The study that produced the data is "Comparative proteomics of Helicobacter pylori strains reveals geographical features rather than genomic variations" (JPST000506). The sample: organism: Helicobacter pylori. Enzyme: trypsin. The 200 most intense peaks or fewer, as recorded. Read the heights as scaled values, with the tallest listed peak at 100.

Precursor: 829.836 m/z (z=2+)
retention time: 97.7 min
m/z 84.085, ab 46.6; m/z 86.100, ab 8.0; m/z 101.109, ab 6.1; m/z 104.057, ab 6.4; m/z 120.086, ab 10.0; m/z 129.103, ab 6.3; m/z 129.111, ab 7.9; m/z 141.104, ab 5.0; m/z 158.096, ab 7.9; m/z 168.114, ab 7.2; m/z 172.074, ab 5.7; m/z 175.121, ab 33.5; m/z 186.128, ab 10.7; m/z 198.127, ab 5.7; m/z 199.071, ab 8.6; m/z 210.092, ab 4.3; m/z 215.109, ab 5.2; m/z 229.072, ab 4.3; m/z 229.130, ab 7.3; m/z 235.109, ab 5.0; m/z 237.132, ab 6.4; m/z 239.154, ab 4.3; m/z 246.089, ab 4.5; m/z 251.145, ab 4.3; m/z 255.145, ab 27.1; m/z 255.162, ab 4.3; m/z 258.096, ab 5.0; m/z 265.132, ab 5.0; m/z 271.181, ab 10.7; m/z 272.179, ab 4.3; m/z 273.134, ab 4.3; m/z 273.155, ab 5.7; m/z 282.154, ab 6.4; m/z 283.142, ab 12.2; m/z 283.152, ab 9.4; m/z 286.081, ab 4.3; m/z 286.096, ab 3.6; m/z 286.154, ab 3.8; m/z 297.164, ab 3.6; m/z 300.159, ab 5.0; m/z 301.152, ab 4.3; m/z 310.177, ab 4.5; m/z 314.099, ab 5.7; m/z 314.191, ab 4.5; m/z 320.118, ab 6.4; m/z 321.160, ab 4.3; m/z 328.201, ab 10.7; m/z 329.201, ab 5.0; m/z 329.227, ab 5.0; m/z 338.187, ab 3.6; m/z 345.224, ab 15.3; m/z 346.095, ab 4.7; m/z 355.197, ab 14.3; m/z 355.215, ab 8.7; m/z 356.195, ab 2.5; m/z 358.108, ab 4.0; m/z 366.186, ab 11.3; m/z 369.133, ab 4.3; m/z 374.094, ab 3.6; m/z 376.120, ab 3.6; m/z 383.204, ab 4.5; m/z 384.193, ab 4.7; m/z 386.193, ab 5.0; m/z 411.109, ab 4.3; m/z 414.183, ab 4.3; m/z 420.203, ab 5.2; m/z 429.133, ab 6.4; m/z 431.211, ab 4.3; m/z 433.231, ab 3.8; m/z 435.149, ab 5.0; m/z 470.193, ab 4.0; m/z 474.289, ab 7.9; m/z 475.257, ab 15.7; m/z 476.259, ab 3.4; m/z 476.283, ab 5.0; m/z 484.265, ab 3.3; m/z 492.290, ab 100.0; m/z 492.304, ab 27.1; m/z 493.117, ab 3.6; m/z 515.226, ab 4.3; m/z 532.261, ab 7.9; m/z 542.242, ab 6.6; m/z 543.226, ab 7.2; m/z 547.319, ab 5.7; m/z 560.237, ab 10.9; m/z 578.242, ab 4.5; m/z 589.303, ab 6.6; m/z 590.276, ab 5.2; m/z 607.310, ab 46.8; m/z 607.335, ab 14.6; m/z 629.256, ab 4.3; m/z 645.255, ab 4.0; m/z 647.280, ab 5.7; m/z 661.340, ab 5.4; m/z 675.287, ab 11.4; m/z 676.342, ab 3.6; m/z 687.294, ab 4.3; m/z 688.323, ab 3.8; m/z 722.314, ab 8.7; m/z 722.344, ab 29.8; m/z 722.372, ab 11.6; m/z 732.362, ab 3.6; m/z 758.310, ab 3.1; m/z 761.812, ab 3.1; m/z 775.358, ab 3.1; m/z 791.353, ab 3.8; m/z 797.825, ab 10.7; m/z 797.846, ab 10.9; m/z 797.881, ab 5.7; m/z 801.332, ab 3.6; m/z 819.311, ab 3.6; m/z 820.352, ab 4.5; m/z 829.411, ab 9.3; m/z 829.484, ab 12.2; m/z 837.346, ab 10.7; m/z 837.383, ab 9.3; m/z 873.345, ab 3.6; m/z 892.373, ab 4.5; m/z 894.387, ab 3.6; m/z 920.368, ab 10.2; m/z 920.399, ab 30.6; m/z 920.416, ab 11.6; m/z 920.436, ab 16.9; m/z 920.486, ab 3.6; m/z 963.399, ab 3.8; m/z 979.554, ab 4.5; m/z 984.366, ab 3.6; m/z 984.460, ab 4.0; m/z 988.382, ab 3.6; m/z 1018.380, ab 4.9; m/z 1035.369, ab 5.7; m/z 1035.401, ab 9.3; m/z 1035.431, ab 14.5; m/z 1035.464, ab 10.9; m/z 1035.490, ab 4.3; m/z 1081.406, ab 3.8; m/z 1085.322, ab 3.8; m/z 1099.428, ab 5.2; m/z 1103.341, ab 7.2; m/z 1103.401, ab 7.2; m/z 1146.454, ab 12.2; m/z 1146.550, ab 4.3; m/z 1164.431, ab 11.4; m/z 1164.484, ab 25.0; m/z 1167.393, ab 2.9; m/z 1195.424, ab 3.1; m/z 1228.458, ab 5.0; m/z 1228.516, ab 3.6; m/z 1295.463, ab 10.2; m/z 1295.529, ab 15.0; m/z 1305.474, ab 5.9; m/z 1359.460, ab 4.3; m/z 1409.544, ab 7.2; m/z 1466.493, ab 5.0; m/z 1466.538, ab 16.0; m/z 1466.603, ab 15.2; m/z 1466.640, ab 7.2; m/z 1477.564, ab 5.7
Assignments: 175.121 is y1 +R; 345.224 is y3 +GL; 492.290 is y4 +F; 607.310 is y5 +D; 722.344 is y6 +D; 837.383 is y7 +D; 1099.428 is y9 +DM[Oxidation]; 1228.458 is y10 +E; 431.211 is b4; 560.237 is b5 +E; 675.287 is b6 +D; 1167.393 is b10; 158.096 is y1-NH3; 271.181 is y2-NH3; 328.201 is y3-NH3; 475.257 is y4-NH3; 589.303 is y5-H2O; 820.352 is y7-NH3; 1035.431 is y9-CH4SO; 1081.406 is y9-H2O; 168.114 is b2-H2O; 282.154 is b3-H2O; 283.142 is b3-NH3; 414.183 is b4-NH3; 542.242 is b5-H2O; 543.226 is b5-NH3; 758.310 is b7-CH4SO; 1466.538 is b13-H2O; 647.280 is a6; 797.846 is precursor-CH4SO++; 435.149 is int DDFG; 129.111 is immonium R; 476.259 is y4-NH3 13C
Peptide matches:
1. KGNMEDM[Oxidation]DDDFGLR (0.99)
Mods: oxidation on M7
Backbone bonds with an ion: 9 of 13
Measured neutral mass: 1657.657 Da